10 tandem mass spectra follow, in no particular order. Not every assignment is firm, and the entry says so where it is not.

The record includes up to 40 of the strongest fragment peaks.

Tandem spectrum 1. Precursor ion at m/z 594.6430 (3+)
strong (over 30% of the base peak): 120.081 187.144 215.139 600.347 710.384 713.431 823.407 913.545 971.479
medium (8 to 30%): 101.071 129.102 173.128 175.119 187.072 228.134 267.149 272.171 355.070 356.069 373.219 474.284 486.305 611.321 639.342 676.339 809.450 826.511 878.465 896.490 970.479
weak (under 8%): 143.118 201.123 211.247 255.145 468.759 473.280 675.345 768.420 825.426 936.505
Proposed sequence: MNKTLGEAVSFVEEVK at M+1
Chance of being right: 35%
Also possible: none
Observed mass: 1780.907 Da (M+1 peak)
Fragment annotation:
* 936.505 = y8+
* 468.759 = y8++
* 768.420 = y14++
* 825.426 = y15++
* 639.342 = b12++
* 129.102 = y1-H2O+
* 120.081 = F immonium

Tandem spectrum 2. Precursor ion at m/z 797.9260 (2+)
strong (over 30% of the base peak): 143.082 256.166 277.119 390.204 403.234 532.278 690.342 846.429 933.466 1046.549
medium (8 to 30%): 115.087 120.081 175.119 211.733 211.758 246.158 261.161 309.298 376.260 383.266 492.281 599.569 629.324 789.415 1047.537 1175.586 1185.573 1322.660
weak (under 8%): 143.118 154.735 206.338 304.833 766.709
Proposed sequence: EAFLSLSGEAKSQAR at M+1
Chance of being right: 75%
Also possible: none
Observed mass: 1593.837 Da (M+1 peak)
Fragment annotation:
* 175.119 = y1+
* 246.158 = y2+
* 789.415 = y7+
* 846.429 = y8+
* 933.466 = y9+
* 1046.549 = y10+
* 120.081 = F immonium

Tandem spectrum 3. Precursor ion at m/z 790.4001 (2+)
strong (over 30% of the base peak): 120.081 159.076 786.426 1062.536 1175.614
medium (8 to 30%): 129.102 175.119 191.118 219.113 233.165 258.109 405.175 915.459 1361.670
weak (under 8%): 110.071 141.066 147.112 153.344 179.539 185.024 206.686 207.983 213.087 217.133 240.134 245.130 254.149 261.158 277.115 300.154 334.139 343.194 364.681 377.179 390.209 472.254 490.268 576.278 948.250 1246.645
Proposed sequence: FAN[Deamidated]AIFEPLWTNR
Chance of being right: 99%
Also possible: none
Monoisotopic mass: 1578.7831 Da
Intensity explained: 79%
Cleavages seen: 9 of 12
Taxon: Bacillus subtilis
Observed mass: 1578.786 Da
Fragment annotation:
* 175.119 = y1+
* 390.209 = y3+
* 576.278 = y4+
* 786.426 = y6+
* 915.459 = y7+
* 1062.536 = y8+
* 1175.614 = y9+
* 1246.645 = y10+
* 1361.670 = y11+
* 219.113 = b2+
* 334.139 = b3+
* 405.175 = b4+
* 191.118 = a2+
* 377.179 = a4+
* 233.165 = int. IF-CO
* 258.109 = int. AN[Deamidated]A
* 261.158 = int. IF
* 277.115 = int. FE
* 300.154 = int. N[Deamidated]AI
* 120.081 = F immonium

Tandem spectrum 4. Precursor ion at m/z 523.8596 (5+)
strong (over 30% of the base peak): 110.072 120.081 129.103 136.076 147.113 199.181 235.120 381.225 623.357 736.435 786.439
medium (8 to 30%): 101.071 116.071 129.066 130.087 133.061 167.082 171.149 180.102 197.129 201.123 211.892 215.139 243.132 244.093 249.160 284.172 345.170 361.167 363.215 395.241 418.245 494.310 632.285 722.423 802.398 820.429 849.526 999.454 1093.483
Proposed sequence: unidentified
Observed mass: 2614.262 Da

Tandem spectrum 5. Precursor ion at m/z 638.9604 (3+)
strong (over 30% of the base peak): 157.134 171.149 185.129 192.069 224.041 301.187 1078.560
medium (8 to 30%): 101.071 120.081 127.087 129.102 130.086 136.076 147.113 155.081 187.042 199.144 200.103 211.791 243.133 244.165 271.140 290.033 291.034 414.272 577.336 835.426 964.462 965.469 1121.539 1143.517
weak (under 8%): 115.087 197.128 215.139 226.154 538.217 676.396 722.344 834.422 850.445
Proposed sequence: IAAQVGDDPC[Propionamide]C[Propionamide]VYIGPK and an aluminium ion in place of three protons (+23.958 Da), position not fixed by the fragments
Chance of being right: 40%
Also possible: none
Observed mass: 1913.859 Da
Fragment annotation:
* 147.113 = y1+
* 244.165 = y2+
* 301.187 = y3+
* 414.272 = y4+
* 577.336 = y5+
* 676.396 = y6+
* 850.445 = y7+
* 1121.539 = y9+
* 185.129 = b2+
* 129.102 = y1-H2O+
* 130.086 = y1-NH3+
* 226.154 = y2-H2O+
* 157.134 = a2+
* 127.087 = int. GP-CO
* 155.081 = int. GP
* 200.103 = int. AQ
* 271.140 = int. AAQ
* 101.071 = Q immonium
* 136.076 = Y immonium

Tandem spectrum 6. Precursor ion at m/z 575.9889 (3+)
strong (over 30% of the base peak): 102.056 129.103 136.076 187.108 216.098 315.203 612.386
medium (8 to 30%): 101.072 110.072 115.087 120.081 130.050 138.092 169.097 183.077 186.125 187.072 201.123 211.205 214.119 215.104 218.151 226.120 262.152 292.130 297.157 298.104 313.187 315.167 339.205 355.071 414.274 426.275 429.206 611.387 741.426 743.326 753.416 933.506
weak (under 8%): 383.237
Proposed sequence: PSKLPQAAYQIDVPAK
Chance of being right: 90%
Also possible: none
Monoisotopic mass: 1724.9461 Da
Intensity explained: 42%
Cleavages seen: 6 of 15
Taxon: Bacillus subtilis
Observed mass: 1724.945 Da
Fragment annotation:
* 218.151 = y2+
* 315.203 = y3+
* 414.274 = y4+
* 933.506 = y8+
* 313.187 = b3+
* 426.275 = b4+
* 129.103 = y1-H2O+
* 201.123 = y2-NH3+
* 753.416 = y7-NH3+
* 297.157 = int. PQA
* 339.205 = int. LPQ
* 101.072 = Q immonium
* 136.076 = Y immonium

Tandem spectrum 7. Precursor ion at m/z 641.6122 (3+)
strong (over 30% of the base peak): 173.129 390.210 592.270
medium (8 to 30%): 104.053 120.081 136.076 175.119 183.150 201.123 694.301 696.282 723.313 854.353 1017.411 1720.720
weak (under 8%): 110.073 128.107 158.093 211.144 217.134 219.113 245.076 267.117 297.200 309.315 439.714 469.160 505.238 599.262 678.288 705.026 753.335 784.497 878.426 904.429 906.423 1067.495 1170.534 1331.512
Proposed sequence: SLDELNPIYMMSDSGAR and an aluminium ion in place of three protons (+23.958 Da), position not fixed by the fragments
Chance of being right: 90%
Also possible: none
Taxon: Bacillus subtilis
Observed mass: 1921.815 Da
Fragment annotation:
* 175.119 = y1+
* 390.210 = y4+
* 505.238 = y5+
* 592.270 = y6+
* 723.313 = y7+
* 854.353 = y8+
* 1017.411 = y9+
* 201.123 = b2+
* 469.160 = b4+
* 696.282 = b6+
* 906.423 = b8+
* 158.093 = y1-NH3+
* 173.129 = a2+
* 878.426 = a8+
* 183.150 = int. PI-CO
* 211.144 = int. PI
* 104.053 = M immonium
* 136.076 = Y immonium

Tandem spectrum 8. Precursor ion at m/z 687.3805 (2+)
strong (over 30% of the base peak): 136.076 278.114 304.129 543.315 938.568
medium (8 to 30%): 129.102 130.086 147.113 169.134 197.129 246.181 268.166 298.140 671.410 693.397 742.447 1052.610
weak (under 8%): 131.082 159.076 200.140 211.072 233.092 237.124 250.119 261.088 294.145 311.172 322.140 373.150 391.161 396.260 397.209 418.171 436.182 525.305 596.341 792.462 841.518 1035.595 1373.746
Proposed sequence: GTYNPVAKPAEVK
Chance of being right: 90%
Also possible: none
Monoisotopic mass: 1372.7351 Da
Intensity explained: 91%
Cleavages seen: 9 of 12
Taxon: Bacillus subtilis
Observed mass: 1372.746 Da
Fragment annotation:
* 147.113 = y1+
* 246.181 = y2+
* 543.315 = y5+
* 671.410 = y6+
* 742.447 = y7+
* 841.518 = y8+
* 938.568 = y9+
* 1052.610 = y10+
* 159.076 = b2+
* 322.140 = b3+
* 436.182 = b4+
* 129.102 = y1-H2O+
* 130.086 = y1-NH3+
* 525.305 = y5-H2O+
* 304.129 = b3-H2O+
* 418.171 = b4-H2O+
* 131.082 = a2+
* 294.145 = a3+
* 1373.746 = precursor+
* 169.134 = int. PV-CO
* 197.129 = int. PV
* 200.140 = int. AK
* 250.119 = int. YN-CO
* 268.166 = int. PVA
* 278.114 = int. YN
* 298.140 = int. PAE
* 311.172 = int. NPV
* 396.260 = int. PVAK
* 397.209 = int. PAEV
* 136.076 = Y immonium

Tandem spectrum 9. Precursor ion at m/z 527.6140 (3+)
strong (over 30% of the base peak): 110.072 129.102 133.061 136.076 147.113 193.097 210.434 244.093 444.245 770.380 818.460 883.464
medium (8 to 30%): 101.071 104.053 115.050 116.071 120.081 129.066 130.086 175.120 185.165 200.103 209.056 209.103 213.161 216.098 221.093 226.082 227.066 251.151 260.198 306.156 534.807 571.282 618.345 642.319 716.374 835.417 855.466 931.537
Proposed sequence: DQTPAHLSLSQE[Methyl]LK
Chance of being right: 85%
Also possible: none
Monoisotopic mass: 1579.8206 Da
Intensity explained: 40%
Cleavages seen: 7 of 13
Taxon: Bacillus subtilis
Observed mass: 1579.820 Da
Fragment annotation:
* 147.113 = y1+
* 260.198 = y2+
* 618.345 = y5+
* 818.460 = y7+
* 931.537 = y8+
* 534.807 = y9++
* 244.093 = b2+
* 129.102 = y1-H2O+
* 130.086 = y1-NH3+
* 226.082 = b2-H2O+
* 227.066 = b2-NH3+
* 216.098 = a2+
* 306.156 = int. PAH
* 101.071 = Q immonium
* 110.072 = H immonium

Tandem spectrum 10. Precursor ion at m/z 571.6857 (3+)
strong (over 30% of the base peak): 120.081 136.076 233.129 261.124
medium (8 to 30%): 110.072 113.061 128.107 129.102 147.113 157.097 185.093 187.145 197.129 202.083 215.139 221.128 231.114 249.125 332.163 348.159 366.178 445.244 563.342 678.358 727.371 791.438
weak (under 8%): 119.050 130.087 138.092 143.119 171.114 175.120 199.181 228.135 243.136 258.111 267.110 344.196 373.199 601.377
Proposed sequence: unassigned
Observed mass: 1712.035 Da

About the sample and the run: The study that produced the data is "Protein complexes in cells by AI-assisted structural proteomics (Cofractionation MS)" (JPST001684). Sample organism: Bacillus subtilis subsp. subtilis str. 168. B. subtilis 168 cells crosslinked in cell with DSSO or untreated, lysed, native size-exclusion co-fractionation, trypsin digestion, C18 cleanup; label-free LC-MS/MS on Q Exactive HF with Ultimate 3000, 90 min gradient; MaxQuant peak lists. The sample was digested using trypsin.